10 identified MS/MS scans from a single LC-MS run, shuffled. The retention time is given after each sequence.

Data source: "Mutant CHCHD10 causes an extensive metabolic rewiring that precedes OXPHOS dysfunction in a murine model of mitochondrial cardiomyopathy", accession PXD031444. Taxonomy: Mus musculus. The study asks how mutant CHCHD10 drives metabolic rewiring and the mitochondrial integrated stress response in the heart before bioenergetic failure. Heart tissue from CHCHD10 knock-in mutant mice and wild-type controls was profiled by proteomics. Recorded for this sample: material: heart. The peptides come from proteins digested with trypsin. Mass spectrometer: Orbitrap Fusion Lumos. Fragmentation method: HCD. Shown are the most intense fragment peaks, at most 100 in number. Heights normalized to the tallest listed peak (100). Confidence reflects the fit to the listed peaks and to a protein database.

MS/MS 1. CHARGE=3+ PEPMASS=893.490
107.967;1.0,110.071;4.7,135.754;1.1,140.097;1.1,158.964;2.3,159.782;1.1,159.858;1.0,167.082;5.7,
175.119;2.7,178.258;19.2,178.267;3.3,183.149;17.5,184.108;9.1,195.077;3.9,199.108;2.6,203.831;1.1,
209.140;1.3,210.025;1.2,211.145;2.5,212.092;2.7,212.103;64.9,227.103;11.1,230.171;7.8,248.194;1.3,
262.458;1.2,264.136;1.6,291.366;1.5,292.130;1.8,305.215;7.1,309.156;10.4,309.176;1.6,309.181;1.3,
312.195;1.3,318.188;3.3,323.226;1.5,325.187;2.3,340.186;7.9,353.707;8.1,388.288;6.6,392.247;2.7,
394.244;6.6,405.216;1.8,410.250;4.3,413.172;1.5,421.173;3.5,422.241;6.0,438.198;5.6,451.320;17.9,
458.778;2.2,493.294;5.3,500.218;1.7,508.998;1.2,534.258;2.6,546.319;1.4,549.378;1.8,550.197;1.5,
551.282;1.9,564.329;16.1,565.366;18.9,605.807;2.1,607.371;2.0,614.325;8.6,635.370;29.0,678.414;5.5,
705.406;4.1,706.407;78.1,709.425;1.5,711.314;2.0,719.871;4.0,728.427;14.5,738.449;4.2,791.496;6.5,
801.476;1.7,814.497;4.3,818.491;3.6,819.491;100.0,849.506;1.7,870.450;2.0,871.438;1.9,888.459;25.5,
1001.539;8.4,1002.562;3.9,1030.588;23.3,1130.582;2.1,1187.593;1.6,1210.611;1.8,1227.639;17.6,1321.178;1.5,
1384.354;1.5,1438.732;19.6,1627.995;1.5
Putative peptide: [TMTpro]-STAAALPNPIPNPEIC[Carbamidomethyl]YNK[TMTpro] [99%]
Assignments: b6 = 819.491, b5 = 706.407, internal PN = 212.103, b4 = 635.370, y4 = 888.459, b8 = 1030.588, y9 = 1438.732, y2 = 565.366, y1 = 451.320, y7 = 1227.639, internal LP-CO = 183.149, b3 = 564.329, y3 = 728.427, internal PE = 227.103, internal PNP = 309.156, internal PN-CO = 184.108, y7(2+) = 614.325, y5 = 1001.539, internal PEI = 340.186, intact tag = 305.215, a6 = 791.496, internal LPNP = 422.241, internal PNPE = 438.198, a5 = 678.414, b2 = 493.294, y9(2+) = 719.871, b1 = 392.247, internal PE-CO = 199.108, internal LP = 211.145, internal LPN = 325.187, y7-NH3(2+) = 605.807, y6 = 1130.582, y4-H2O = 870.450, internal PNPEIC[Carbamidomethyl] = 711.314, a4 = 607.371, y4-NH3 = 871.438, internal PNPEI = 551.282, y7-NH3 = 1210.611, b6-H2O = 801.476, internal PEIC[Carbamidomethyl] = 500.218, b3-H2O = 546.319
RT (min): 71.6

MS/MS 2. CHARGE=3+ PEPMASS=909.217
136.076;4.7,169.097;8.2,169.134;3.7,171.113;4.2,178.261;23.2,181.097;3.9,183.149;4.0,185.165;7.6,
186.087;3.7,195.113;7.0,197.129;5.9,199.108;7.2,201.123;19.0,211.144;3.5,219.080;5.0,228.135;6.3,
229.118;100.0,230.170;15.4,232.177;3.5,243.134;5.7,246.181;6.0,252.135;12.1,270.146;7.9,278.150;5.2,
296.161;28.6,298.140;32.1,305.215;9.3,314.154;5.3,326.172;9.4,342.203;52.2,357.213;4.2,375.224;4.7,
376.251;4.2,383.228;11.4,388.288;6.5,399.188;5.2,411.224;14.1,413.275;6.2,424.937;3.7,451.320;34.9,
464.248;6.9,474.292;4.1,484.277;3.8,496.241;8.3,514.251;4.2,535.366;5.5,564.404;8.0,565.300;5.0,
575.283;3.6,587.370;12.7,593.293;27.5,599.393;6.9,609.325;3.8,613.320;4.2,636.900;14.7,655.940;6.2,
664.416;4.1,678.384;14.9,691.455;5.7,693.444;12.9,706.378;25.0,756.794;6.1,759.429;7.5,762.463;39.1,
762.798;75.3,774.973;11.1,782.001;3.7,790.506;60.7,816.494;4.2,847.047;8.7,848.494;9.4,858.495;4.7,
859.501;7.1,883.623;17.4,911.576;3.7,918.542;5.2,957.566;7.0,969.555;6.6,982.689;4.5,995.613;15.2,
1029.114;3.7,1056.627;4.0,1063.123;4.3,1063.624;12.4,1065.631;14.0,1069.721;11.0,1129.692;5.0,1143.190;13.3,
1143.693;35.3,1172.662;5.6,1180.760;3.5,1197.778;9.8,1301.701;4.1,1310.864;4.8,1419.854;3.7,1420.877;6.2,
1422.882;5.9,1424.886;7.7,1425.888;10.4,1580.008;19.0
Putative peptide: VELVPPTPAEIPTAIQSVK[TMTpro]K[TMTpro] [99%]
Assignments: b2 = 229.118, y9(2+) = 790.506, b3 = 342.203, y16(2+) M+1 = 1143.693, y1 = 451.320, internal PAE = 298.140, internal PPT = 296.161, internal PPTPAE = 593.293, y9 = 1580.008, a2 = 201.123, y2 = 883.623, y13(2+) = 995.613, internal PAEI = 411.224, y16(2+) = 1143.190, internal TPA-H2O = 252.135, internal IPTA = 383.228, y4 = 1069.721, y5 = 1197.778, intact tag = 305.215, y10(2+) = 847.047, internal PTPAE = 496.241, internal TPA = 270.146, y5(2+) = 599.393, internal PPTPA = 464.248, y6(2+) = 655.940, y7(2+) = 691.455, y4(2+) = 535.366, internal PPT-H2O = 278.150, internal TPAE = 399.188, y6 = 1310.864, y3 = 982.689, internal PTPAEI = 609.325, y11(2+) = 911.576, y5-NH3 = 1180.760
RT (min): 82.7

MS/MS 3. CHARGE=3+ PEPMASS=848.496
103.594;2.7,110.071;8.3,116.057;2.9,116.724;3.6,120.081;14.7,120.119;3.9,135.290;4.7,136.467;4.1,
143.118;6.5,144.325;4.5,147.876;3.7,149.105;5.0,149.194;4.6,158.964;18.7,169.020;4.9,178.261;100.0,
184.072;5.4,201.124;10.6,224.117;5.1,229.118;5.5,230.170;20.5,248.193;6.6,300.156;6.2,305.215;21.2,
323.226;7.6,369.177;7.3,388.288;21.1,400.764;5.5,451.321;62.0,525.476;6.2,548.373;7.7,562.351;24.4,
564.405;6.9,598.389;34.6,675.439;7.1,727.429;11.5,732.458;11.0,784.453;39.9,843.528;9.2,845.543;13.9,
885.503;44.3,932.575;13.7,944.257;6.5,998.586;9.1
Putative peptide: AVEK[TMTpro]LSVEALNSLTGEFK[TMTpro] [99%]
Assignments: y1 = 451.321, y5 = 885.503, y4 = 784.453, y2 = 598.389, internal EK[TMTpro] = 562.351, intact tag = 305.215, imm. F = 120.081, b5 = 845.543, b6 = 932.575, y3 = 727.429, b4 = 732.458, internal LS = 201.124, y6 = 998.586, internal EK[TMTpro]L = 675.439, a2 = 143.118, b3 = 300.156, internal VE = 229.118
RT (min): 88.9

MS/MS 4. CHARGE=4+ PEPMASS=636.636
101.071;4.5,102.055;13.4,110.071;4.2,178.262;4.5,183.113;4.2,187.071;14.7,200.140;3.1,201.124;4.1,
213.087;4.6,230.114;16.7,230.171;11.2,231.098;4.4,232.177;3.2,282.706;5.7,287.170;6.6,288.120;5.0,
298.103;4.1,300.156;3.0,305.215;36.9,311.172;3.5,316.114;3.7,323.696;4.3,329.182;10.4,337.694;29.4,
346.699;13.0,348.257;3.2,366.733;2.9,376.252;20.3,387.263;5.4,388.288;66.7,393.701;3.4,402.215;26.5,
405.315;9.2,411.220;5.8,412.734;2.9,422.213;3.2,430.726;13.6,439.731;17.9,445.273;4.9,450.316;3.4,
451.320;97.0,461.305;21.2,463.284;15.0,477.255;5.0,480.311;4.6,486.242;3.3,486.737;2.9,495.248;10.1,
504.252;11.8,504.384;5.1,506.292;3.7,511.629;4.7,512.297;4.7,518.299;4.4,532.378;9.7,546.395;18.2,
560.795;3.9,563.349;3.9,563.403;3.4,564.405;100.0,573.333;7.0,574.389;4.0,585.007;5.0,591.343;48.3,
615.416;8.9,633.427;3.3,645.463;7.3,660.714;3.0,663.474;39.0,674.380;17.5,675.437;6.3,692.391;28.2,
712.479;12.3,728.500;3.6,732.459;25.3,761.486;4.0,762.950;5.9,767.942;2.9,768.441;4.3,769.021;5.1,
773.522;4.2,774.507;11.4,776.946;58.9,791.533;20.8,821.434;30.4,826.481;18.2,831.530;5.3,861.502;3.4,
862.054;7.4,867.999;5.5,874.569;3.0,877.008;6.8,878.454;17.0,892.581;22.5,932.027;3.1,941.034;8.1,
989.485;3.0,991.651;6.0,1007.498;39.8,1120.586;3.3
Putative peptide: [TMTpro]-ASQTEGELK[TMTpro]VTQVLK[TMTpro] [99%]
Assignments: y2 = 564.405, y1 = 451.320, b9(2+) = 776.946, b3 = 591.343, b7 = 1007.498, y3 = 663.474, intact tag = 305.215, b5 = 821.434, b4 = 692.391, internal GELK[TMTpro] = 732.459, y5 = 892.581, y4 = 791.533, b1 = 376.252, b10(2+) = 826.481, y2-H2O = 546.395, b4-H2O = 674.380, b6 = 878.454, internal QT = 230.114, b2 = 463.284, internal EG = 187.071, imm. E = 102.055, y7(2+) = 712.479, y4-NH3 = 774.507, internal VTQ = 329.182, internal K[TMTpro]V = 532.378, internal K[TMTpro]VT-H2O = 615.416, b12(2+) = 941.034, y10(2+) = 862.054, y3-H2O = 645.463, b3-H2O = 573.333, b11(2+) = 877.008, internal ELK[TMTpro] = 675.437, y6 = 991.651, y2(2+) = 282.706, b11-H2O(2+) = 867.999, internal K[TMTpro]V-CO = 504.384, y8(2+) = 769.021, internal TEG = 288.120, b2-H2O = 445.273, internal TE-H2O = 213.087, imm. Q = 101.071, internal TE = 231.098, b9-H2O(2+) M+1 = 768.441, y4-H2O = 773.522, internal VT-H2O = 183.113, internal VT = 201.124, internal EGE-H2O = 298.103, internal K[TMTpro]VTQ = 761.486, a3 = 563.349, internal EGE = 316.114, internal VTQ-H2O = 311.172, internal K[TMTpro]VT = 633.427, b8 = 1120.586, a1 = 348.257, b12-H2O(2+) = 932.027, internal GEL = 300.156, b7-H2O = 989.485, y5-H2O = 874.569, b9-H2O(2+) = 767.942
RT (min): 62.4

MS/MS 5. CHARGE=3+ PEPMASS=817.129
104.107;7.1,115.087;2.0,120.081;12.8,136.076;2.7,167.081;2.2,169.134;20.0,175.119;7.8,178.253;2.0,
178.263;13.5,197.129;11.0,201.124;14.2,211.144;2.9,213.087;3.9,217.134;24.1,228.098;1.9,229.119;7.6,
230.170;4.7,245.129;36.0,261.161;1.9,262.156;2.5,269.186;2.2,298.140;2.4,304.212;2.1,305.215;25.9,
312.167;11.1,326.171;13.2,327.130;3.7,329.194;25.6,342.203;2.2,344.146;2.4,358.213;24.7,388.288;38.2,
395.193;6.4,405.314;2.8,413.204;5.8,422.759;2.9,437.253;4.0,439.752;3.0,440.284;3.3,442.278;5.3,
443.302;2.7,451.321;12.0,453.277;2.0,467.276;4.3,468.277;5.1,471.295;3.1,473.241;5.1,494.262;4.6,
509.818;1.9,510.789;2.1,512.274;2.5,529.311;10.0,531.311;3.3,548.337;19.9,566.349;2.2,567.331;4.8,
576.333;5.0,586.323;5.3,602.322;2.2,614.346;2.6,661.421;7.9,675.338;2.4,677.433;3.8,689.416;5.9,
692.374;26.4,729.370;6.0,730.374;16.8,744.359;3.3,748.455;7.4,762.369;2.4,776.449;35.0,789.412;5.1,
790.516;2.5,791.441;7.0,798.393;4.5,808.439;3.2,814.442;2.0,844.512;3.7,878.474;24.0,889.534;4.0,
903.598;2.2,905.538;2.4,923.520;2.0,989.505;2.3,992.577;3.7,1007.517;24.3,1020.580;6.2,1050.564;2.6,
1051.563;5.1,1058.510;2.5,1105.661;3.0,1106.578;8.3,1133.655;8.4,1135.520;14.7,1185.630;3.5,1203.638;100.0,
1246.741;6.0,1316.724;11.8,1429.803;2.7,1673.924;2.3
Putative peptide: DLDK[TMTpro]PFLLPVESVYSIPGR [99%]
Assignments: y11 = 1203.638, internal PF = 245.129, b4 = 776.449, y6 = 692.374, intact tag = 305.215, y3 = 329.194, internal PFL = 358.213, y9 = 1007.517, internal PF-CO = 217.134, y8 = 878.474, internal PV-CO = 169.134, internal DK[TMTpro] = 548.337, a2 = 201.124, internal PVE = 326.171, imm. F = 120.081, y12 = 1316.724, y3-NH3 = 312.167, internal PV = 197.129, y5 = 529.311, b7 = 1133.655, y10 = 1106.578, internal LDK[TMTpro] = 661.421, y1 = 175.119, b2 = 229.119, a4 = 748.455, y7 = 791.441, b8 = 1246.741, internal PVES = 413.204, y4 = 442.278, b7(2+) = 567.331, b5(2+) = 437.253, internal K[TMTpro]PF = 677.433, y11-H2O = 1185.630, internal PFLL = 471.295, a7 = 1105.661, internal LP = 211.144, y13 = 1429.803, imm. Y = 136.076, internal PVESV = 512.274, internal K[TMTpro]PFL = 790.516, internal PVESVY = 675.338, b3 = 344.146, y9-H2O = 989.505, y15 = 1673.924, y11(2+) = 602.322, b6(2+) = 510.789, internal FL = 261.161
RT (min): 95.5

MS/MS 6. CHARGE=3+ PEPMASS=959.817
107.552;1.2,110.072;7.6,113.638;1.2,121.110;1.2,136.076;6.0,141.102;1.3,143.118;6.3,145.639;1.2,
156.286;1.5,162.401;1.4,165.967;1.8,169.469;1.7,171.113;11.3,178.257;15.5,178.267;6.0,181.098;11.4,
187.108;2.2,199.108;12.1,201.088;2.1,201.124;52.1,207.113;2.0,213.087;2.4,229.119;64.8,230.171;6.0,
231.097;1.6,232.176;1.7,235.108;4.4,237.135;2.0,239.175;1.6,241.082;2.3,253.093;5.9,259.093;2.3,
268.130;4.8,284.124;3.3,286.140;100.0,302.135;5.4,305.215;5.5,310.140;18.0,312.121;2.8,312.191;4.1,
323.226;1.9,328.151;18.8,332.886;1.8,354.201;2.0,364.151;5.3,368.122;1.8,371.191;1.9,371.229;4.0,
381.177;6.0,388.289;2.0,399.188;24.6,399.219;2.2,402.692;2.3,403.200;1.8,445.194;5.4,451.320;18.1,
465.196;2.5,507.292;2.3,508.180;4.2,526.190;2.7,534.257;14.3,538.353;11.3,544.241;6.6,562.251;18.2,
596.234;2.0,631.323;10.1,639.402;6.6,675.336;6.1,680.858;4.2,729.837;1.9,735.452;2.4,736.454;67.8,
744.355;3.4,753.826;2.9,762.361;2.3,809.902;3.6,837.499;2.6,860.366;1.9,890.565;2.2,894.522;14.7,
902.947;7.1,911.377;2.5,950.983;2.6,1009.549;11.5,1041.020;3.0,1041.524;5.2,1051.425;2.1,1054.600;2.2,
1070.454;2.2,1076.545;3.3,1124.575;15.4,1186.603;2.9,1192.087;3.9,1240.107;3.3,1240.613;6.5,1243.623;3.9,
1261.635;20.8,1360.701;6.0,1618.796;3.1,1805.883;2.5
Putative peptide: DLGLPTEAYISVEEVHDDGTPTSK[TMTpro] [99%]
Assignments: b3 = 286.140, y4 = 736.454, b2 = 229.119, a2 = 201.124, internal PTEA = 399.188, y9 = 1261.635, internal PTE = 328.151, internal PTEAY = 562.251, y1 = 451.320, internal PTE-H2O = 310.140, y8 = 1124.575, y6 = 894.522, internal PT = 199.108, y7 = 1009.549, internal PT-H2O = 181.098, y2 = 538.353, internal LG = 171.113, y9(2+) = 631.323, imm. H = 110.072, y14(2+) = 902.947, y3 = 639.402, y20(2+) M+1 = 1240.613, internal LG-CO = 143.118, internal PTEAYI = 675.336, imm. Y = 136.076, y10 = 1360.701, internal HD = 253.093, intact tag = 305.215, internal SVEE = 445.194, internal TEA = 302.135, internal EAY = 364.151, y16(2+) M+1 = 1041.524, b3-H2O = 268.130, internal AY = 235.108, y10(2+) = 680.858, internal LPT = 312.191, a4 = 371.229, y9-H2O = 1243.623, y12(2+) = 809.902, y17(2+) = 1076.545, internal TEA-H2O = 284.124, y20(2+) = 1240.107, y12 = 1618.796, y16(2+) = 1041.020, y15-NH3(2+) = 950.983, y5 = 837.499, internal TEAY = 465.196, internal TE-H2O = 213.087, internal EE-H2O = 241.082, internal EE = 259.093, b4 = 399.219, internal SV = 187.108, internal EA = 201.088, internal AY-CO = 207.113, internal VH = 237.135, internal HDD = 368.122, internal TE = 231.097
RT (min): 73.5

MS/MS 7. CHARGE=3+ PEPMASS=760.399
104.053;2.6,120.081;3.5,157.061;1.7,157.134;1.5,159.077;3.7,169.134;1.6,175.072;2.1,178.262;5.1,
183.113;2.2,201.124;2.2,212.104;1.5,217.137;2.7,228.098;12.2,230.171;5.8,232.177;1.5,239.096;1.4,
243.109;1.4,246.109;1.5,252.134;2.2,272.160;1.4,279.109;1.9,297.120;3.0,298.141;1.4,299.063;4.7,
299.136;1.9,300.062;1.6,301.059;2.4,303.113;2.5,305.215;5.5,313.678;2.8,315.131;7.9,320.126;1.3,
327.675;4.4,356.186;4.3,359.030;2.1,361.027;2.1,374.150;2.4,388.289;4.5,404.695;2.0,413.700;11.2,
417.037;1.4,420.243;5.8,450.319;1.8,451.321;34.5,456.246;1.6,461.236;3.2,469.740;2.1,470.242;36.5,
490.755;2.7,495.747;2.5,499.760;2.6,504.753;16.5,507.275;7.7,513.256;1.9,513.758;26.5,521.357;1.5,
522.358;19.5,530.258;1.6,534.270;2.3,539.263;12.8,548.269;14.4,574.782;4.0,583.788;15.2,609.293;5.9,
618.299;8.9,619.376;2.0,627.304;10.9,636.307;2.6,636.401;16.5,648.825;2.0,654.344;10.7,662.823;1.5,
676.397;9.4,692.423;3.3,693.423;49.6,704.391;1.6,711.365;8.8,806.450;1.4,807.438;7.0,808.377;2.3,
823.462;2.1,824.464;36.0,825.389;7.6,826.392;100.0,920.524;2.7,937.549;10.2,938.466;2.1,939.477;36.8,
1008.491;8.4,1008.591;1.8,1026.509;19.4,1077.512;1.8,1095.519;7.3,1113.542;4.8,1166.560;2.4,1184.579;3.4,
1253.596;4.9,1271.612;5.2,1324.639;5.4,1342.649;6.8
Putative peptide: [TMTpro]-DSFGDLSSASAIMGNAK[TMTpro] [99%]
Assignments: b5 = 826.392, y4 = 693.423, b6 = 939.477, y5 = 824.464, y1 = 451.321, y2 = 522.358, b7 = 1026.509, y3 = 636.401, internal SSA-H2O = 228.098, b3 = 654.344, y6 = 937.549, y4-NH3 = 676.397, b4 = 711.365, b7-H2O = 1008.491, b2 = 507.275, y5-NH3 = 807.438, b11 = 1342.649, b1 = 420.243, intact tag = 305.215, b11-H2O = 1324.639, b10 = 1271.612, b10-H2O = 1253.596, b8 = 1113.542, internal SA = 159.077, imm. F = 120.081, b9 = 1184.579, y6-NH3 = 920.524, imm. M = 104.053, internal MGN = 303.113, b9-H2O = 1166.560, internal MGNA = 374.150, b5-H2O = 808.377, internal LS-H2O = 183.113, internal LS = 201.124, internal SS = 175.072, y3-NH3 = 619.376, y7 = 1008.591, internal SS-H2O = 157.061, internal SSA = 246.109, internal GNA = 243.109, internal SAI = 272.160, internal FGD = 320.126
RT (min): 75.4

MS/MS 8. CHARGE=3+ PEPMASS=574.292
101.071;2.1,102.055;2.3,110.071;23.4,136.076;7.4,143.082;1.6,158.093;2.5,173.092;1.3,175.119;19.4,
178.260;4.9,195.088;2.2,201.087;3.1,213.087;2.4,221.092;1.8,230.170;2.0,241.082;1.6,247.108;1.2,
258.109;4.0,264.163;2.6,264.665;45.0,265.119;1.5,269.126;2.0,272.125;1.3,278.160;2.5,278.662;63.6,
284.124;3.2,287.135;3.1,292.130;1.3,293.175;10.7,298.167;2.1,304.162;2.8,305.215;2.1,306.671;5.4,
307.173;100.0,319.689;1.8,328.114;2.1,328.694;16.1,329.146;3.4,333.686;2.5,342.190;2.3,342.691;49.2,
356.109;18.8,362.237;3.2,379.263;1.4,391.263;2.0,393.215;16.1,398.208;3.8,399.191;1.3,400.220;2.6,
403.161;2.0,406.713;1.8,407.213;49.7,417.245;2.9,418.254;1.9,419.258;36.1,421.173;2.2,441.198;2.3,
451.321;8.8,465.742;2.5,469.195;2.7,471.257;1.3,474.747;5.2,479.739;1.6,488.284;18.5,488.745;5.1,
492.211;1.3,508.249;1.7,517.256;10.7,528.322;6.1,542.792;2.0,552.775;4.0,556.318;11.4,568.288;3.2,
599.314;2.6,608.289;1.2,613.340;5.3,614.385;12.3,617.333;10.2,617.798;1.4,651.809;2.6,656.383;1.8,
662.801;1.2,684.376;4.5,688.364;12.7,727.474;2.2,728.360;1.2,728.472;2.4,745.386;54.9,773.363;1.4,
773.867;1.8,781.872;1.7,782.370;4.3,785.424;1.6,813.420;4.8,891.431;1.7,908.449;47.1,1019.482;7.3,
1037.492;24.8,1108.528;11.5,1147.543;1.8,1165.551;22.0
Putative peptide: [TMTpro]-GGHGAEYGAEALER [99%]
Assignments: b4(2+) = 307.173, b3(2+) = 278.662, y7 = 745.386, b6(2+) = 407.213, b5(2+) = 342.691, y8 = 908.449, b2 = 419.258, y9 = 1037.492, imm. H = 110.071, y11 = 1165.551, y1 = 175.119, y4 = 488.284, y6 = 688.364, y10 = 1108.528, b3 = 556.318, b8(2+) = 517.256, y5 = 617.333, imm. Y = 136.076, y9-H2O = 1019.482, a3 = 528.322, b4 = 613.340, b7(2+) = 488.745, b6 = 813.420, b5 = 684.376, internal GAE = 258.109, b9(2+) = 552.775, b6-H2O(2+) = 398.208, internal GAEA = 329.146, b1 = 362.237, precursor-H2O(3+) = 568.288, internal AE = 201.087, y2-NH3 = 287.135, y3 = 417.245, y2 = 304.162, y3-NH3 = 400.220, y12(2+) = 651.809, y5-H2O = 599.314, y1-NH3 = 158.093, b5-H2O(2+) = 333.686, imm. E = 102.055, internal GAEY = 421.173, internal GH = 195.088, intact tag = 305.215, b4-H2O(2+) = 298.167, a2 = 391.263, a5 = 656.383, y11-H2O = 1147.543, internal YG = 221.092, b8-H2O(2+) = 508.249, y8-NH3 = 891.431, a6 = 785.424, b7-H2O(2+) = 479.739, internal YGA = 292.130, internal AE-CO = 173.092, y4-NH3 = 471.257, internal AEA = 272.125, y7-NH3 = 728.360, b10-H2O(2+) = 608.289
RT (min): 23.3

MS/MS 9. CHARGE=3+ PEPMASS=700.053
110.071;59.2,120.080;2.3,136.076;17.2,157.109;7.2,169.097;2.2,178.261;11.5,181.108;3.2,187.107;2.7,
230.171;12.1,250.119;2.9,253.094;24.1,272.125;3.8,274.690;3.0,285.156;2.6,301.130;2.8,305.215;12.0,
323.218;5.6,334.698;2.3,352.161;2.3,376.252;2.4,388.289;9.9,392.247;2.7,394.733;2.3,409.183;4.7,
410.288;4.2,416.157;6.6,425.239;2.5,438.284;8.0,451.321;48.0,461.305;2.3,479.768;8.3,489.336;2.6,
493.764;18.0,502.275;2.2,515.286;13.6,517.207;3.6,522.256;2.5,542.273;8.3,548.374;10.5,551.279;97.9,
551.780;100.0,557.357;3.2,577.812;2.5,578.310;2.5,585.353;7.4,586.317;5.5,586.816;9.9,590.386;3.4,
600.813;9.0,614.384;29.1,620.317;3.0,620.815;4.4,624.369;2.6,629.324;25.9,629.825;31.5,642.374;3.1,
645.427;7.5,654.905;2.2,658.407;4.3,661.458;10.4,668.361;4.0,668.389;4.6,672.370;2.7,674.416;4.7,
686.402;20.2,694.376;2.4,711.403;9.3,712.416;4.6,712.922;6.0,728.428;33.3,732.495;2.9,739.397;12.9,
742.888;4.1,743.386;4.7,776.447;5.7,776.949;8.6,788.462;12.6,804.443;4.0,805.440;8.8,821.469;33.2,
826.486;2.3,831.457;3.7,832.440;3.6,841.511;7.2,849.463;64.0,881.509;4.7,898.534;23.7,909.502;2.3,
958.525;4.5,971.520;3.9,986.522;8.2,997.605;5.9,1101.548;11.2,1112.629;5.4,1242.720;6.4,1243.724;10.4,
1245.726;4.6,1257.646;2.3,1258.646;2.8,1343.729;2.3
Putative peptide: RPAIFTYHDVGLNYK[TMTpro] [99%]
Assignments: b9(2+) M+1 = 551.780, b9(2+) = 551.279, b7 = 849.463, imm. H = 110.071, y1 = 451.321, y3 = 728.428, a7 = 821.469, b11(2+) M+1 = 629.825, y2 = 614.384, b11(2+) = 629.324, internal HD = 253.094, y5 = 898.534, b6 = 686.402, b8(2+) = 493.764, imm. Y = 136.076, intact tag = 305.215, b9 = 1101.548, y3-NH3 = 711.403, b10(2+) = 600.813, b9-H2O(2+) = 542.273, b8 = 986.522, b4 = 438.284, b5 = 585.353, y4 = 841.511, internal YHD = 416.157, y6 = 997.605, y7 = 1112.629, b13(2+) M+1 = 743.386, internal HDVG = 409.183, y5-NH3 = 881.509, b6-H2O = 668.389, a8 = 958.525, b11-NH3(2+) = 620.815, a6 = 658.407, a4 = 410.288, b13(2+) = 742.888, y14(2+) = 971.520, internal DVG = 272.125, b7-H2O = 831.457, b7-NH3 = 832.440, internal TYHD = 517.207, a5 = 557.357, b11-H2O(2+) = 620.317, b11 M+1 = 1258.646, internal YH = 301.130, internal GLN = 285.156, b7(2+) = 425.239, precursor-NH3(3+) = 694.376, b11 = 1257.646, b6-H2O(2+) = 334.698, internal HDV = 352.161, imm. F = 120.080, internal PA = 169.097
RT (min): 52.7

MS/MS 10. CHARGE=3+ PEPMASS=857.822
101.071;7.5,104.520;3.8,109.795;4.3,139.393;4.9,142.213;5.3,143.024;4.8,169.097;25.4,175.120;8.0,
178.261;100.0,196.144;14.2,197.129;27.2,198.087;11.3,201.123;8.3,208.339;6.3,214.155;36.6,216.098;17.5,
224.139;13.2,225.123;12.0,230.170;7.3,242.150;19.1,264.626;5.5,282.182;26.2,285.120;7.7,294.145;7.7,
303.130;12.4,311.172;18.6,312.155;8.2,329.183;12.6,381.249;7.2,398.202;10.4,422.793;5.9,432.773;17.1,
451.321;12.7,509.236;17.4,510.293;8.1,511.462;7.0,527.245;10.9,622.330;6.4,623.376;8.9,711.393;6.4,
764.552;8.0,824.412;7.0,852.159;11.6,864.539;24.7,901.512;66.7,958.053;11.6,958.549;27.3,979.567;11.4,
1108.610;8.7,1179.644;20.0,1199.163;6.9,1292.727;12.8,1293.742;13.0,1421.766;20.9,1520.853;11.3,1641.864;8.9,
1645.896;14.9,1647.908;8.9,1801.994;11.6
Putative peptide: QLSQSLLPAIVELAEDAK[TMTpro]WR [99%]
Assignments: y13(2+) = 901.512, a2 = 214.155, internal LPA = 282.182, internal PA = 169.097, y4 = 864.539, y9 = 1421.766, y7 = 1179.644, b2 = 242.150, b3-H2O = 311.172, internal SQ = 216.098, y4(2+) = 432.773, b2-H2O = 224.139, y8 = 1292.727, b3 = 329.183, internal SQS = 303.130, b2-NH3 = 225.123, y14(2+) = 958.053, y5 = 979.567, internal SQ-H2O = 198.087, y10 = 1520.853, b5-NH3 = 527.245, internal PAIVEL = 623.376, y6 = 1108.610, internal LS = 201.123, b3-NH3 = 312.155, internal PAIVE = 510.293, y1 = 175.120, internal SQS-H2O = 285.120, a1 = 101.071, internal PAIV = 381.249, b19(2+) = 1199.163, y9(2+) = 711.393
RT (min): 119.1